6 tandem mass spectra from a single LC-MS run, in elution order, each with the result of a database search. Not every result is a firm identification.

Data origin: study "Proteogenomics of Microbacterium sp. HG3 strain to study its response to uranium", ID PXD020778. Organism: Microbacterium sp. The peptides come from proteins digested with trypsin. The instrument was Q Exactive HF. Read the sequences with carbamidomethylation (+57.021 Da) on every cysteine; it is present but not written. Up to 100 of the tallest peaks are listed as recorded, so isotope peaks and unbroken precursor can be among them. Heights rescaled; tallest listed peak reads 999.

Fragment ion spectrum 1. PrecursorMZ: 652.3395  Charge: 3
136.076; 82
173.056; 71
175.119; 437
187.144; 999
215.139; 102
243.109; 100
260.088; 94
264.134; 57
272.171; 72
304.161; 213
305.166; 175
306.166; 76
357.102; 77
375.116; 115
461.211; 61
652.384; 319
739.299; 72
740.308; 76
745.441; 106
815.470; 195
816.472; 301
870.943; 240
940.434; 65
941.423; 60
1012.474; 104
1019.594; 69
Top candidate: unassigned
Observed mass: 1953.997 Da

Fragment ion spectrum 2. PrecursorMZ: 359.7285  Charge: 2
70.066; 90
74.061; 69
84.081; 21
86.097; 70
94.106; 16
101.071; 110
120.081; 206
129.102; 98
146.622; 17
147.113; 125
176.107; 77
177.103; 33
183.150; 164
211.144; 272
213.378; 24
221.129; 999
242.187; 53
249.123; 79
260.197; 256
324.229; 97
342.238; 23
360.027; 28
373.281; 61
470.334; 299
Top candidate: unassigned
Observed mass: 717.442 Da

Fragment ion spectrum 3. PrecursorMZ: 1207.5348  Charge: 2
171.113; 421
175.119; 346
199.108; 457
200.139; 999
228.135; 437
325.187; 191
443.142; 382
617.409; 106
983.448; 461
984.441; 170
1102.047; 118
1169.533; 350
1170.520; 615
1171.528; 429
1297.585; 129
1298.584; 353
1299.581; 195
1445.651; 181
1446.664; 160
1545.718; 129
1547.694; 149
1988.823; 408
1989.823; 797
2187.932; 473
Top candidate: no peptide assigned
Observed mass: 2413.055 Da

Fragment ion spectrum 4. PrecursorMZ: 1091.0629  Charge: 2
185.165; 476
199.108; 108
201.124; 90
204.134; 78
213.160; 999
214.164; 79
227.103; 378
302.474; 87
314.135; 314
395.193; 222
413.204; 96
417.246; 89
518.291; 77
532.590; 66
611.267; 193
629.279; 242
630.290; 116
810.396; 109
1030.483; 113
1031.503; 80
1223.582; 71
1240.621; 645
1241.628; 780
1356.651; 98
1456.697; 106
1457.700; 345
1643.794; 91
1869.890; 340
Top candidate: unidentified
Observed mass: 2180.111 Da

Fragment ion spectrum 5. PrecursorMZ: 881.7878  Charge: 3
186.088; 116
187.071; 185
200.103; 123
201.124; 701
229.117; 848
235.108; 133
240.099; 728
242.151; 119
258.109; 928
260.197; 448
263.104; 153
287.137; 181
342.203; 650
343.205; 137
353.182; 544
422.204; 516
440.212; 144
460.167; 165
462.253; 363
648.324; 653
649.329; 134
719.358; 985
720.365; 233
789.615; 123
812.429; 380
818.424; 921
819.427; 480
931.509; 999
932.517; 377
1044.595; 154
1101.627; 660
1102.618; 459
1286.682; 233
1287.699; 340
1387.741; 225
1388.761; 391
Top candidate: unknown
Observed mass: 2642.342 Da

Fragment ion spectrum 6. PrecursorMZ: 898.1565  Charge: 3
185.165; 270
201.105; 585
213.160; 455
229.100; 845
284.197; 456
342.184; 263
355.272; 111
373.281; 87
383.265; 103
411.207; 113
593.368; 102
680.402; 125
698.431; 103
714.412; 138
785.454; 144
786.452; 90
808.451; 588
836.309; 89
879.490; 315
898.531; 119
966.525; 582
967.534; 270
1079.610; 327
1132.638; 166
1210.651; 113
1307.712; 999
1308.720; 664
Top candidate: VLAVTTLDGSDTVLPMLSAGASGYLLK
Conf.: firm, 99%
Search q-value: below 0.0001; Observed mass: 2691.448 Da; Order taken from the database: V1-L2, T5-L14, G20-A21, G23-Y24, L25-K27
Ion assignments:
y3+: 373.281
y5+: 593.368
y6+: 680.402
y8+: 808.451
y9+: 879.490
y10+: 966.525
y11+: 1079.610
y12+: 1210.651
y13+: 1307.712
b2+: 213.160
b3+: 284.197
b4+: 383.265
y3-H2O+: 355.272
a2+: 185.165
int. PM-CO: 201.105
int. PM: 229.100
int. LPM: 342.184
y10+ 13C: 967.534
y13+ 13C: 1308.720